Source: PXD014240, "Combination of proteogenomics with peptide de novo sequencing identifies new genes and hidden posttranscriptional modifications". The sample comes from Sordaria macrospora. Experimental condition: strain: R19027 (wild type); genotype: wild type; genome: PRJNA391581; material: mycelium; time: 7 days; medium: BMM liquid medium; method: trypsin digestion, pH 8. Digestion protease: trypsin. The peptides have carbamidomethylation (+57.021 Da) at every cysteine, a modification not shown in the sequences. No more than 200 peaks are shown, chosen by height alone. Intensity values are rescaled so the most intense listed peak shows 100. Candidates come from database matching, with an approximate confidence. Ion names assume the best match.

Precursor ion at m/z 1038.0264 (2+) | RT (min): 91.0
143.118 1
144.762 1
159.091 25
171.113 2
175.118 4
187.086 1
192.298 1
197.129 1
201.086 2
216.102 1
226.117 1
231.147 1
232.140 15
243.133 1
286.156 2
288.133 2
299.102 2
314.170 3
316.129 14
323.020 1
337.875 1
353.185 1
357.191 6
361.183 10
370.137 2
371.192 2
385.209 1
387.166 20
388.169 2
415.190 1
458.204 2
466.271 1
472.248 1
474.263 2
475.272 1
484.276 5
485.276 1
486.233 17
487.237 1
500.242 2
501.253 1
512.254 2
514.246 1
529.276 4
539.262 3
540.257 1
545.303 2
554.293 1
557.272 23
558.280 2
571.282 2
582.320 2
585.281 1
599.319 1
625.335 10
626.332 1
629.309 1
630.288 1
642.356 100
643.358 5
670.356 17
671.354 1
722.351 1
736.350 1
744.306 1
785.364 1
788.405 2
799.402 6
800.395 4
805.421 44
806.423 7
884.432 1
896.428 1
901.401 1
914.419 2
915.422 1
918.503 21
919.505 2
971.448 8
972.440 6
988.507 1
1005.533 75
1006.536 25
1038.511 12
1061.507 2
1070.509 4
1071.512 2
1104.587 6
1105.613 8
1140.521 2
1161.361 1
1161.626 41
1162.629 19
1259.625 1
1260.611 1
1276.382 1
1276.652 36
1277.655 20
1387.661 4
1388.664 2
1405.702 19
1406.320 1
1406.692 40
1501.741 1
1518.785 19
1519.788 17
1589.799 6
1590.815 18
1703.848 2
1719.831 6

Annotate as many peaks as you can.
175.118 y1, 232.140 y2, 361.183 y3, 474.263 y4, 545.303 y5, 642.356 y6, 805.421 y7, 918.503 y8, 1005.533 y9, 1161.626 y11, 1276.652 y12, 1405.702 y13, 1518.785 y14, 1589.799 y15, 171.113 b2, 357.191 b3, 486.233 b4, 557.272 b5, 670.356 b6, 799.402 b7, 914.419 b8, 971.448 b9, 1070.509 b10, 625.335 y6-17, 988.507 y9-17, 1259.625 y12-17, 1501.741 y14-17, 539.262 b5-18, 1140.521 b11-17, 143.118 a2, 529.276 a5, 201.086 int(EA), 243.133 int(LE), 286.156 int(VW), 288.133 int(WE-28), 314.170 int(EAL), 316.129 int(WE), 371.192 int(ALEG), 387.166 int(WEA), 159.091 immonium W, 388.169 int(WEA) isotope, 487.237 b4 isotope, 558.280 b5 isotope, 626.332 y6-17 isotope, 643.358 y6 isotope, 671.354 b6 isotope, 806.423 y7 isotope, 915.422 b8 isotope, 919.505 y8 isotope, 1006.536 y9 isotope, 1071.512 b10 isotope, 1162.629 y11 isotope, 1277.655 y12 isotope, 1519.788 y14 isotope

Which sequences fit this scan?
1. AVWEALEN(+0.98)GVSLYPALEGR, 0.99

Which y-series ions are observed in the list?
y1, y2, y3, y4, y5, y6, y7, y8, y9, y11, y12, y13, y14 and y15.